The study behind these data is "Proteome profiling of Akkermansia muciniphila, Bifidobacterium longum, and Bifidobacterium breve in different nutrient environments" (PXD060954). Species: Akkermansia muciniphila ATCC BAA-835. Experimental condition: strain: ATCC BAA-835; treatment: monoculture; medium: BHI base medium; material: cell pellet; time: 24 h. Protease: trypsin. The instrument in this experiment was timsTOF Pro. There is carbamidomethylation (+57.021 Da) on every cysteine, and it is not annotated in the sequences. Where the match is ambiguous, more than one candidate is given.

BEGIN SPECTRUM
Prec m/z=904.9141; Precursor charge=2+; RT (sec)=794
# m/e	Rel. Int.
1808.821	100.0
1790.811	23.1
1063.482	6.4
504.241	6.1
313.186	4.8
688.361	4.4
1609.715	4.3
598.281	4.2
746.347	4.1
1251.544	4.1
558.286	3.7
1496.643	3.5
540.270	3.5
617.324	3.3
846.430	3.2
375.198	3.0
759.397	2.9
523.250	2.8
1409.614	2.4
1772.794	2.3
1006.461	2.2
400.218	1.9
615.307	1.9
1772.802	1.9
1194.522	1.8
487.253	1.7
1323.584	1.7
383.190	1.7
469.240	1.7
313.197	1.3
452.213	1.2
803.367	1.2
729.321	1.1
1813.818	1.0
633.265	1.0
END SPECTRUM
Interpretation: QAISSAGMGCSAAIEAER
P(correct): 99%
Calculated monoisotopic mass: 1807.8193 Da | Mass error: -3.1 ppm | Matched intensity: 82% | Bonds covered: 14 of 17 | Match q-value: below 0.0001 | Organism: Akkermansia muciniphila
Fragment matches:
m/z 375.198: y(3)
m/z 504.241: y(4)
m/z 617.324: y(5)
m/z 688.361: y(6)
m/z 759.397: y(7)
m/z 846.430: y(8)
m/z 1006.461: y(9)
m/z 1063.482: y(10)
m/z 1194.522: y(11)
m/z 1251.544: y(12)
m/z 1409.614: y(14)
m/z 1496.643: y(15)
m/z 1609.715: y(16)
m/z 313.186: b(3)
m/z 400.218: b(4)
m/z 487.253: b(5)
m/z 558.286: b(6)
m/z 615.307: b(7)
m/z 746.347: b(8)
m/z 803.367: b(9)
m/z 383.190: b(4)-NH3
m/z 469.240: b(5)-H2O
m/z 598.281: b(7)-NH3
m/z 729.321: b(8)-NH3
m/z 1808.821: precursor